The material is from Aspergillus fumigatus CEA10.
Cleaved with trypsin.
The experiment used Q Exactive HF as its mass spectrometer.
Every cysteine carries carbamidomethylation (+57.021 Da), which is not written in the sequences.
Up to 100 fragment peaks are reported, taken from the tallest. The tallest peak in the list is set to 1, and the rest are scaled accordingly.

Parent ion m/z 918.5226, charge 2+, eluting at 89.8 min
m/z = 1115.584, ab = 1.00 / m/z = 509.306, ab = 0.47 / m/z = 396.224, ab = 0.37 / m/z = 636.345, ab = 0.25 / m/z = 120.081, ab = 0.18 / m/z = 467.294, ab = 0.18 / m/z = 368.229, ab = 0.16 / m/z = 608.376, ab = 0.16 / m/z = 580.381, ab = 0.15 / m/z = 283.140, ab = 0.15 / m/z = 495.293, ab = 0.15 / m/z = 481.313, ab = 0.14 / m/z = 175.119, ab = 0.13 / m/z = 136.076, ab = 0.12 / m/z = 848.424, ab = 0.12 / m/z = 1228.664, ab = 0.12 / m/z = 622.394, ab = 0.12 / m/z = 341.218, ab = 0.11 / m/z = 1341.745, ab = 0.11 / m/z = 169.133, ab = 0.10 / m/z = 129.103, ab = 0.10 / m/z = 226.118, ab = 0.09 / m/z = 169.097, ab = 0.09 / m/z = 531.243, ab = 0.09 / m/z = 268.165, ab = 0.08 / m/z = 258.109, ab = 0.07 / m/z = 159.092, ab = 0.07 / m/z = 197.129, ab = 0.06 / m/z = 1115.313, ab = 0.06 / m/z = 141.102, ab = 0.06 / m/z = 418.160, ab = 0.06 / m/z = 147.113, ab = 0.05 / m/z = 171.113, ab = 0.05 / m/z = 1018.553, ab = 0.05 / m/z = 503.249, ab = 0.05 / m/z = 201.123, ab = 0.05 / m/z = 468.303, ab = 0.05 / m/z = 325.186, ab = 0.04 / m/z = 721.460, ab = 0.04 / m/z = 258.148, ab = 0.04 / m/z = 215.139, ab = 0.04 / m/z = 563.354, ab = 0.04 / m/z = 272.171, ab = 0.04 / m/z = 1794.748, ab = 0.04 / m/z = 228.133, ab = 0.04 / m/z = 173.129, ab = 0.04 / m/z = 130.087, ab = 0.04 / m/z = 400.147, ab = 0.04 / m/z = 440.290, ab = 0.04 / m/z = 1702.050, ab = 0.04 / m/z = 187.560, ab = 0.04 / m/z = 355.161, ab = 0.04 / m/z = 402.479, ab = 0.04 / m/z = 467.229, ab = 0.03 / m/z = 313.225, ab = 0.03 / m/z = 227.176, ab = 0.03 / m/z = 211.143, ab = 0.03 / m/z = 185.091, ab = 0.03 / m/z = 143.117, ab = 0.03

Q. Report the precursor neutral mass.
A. 1835.031 Da. Working: subtract the proton mass 1.00728 from the m/z, then multiply by 2.

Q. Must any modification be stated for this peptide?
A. No, none to report.

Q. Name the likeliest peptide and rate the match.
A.
1) VPAGGLLIPAVPDAAATFR - 0.99

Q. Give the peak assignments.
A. y11 at 1115.584, int PAGGLL at 509.306, int PAGGL at 396.224, y6 at 636.345, immonium F at 120.081, b7 at 608.376, a7 at 580.381, int PAGG at 283.140, b6 at 495.293, y1 at 175.119, y8 at 848.424, y12 at 1228.664, int GGLL at 341.218, y13 at 1341.745, a2 at 169.133, int PAG at 226.118, int PA at 169.097, b3 at 268.165, int DAA at 258.109, b2 at 197.129, int PA-CO at 141.102, int GL at 171.113, b4 at 325.186, b8 at 721.460, int GGL at 228.133, int PDAA at 355.161, int LL at 227.176, int IP at 211.143, int GL-CO at 143.117

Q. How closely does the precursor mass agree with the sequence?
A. The calculated m/z comes out at 918.5225, for an error of +0.1 ppm.

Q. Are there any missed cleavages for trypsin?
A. Missed sites: 0.

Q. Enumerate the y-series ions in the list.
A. y1, y6, y8, y11, y12 and y13.

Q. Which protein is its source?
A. FK506-binding protein 4 (fpr4, Q4WMV5), residues 14 to 32.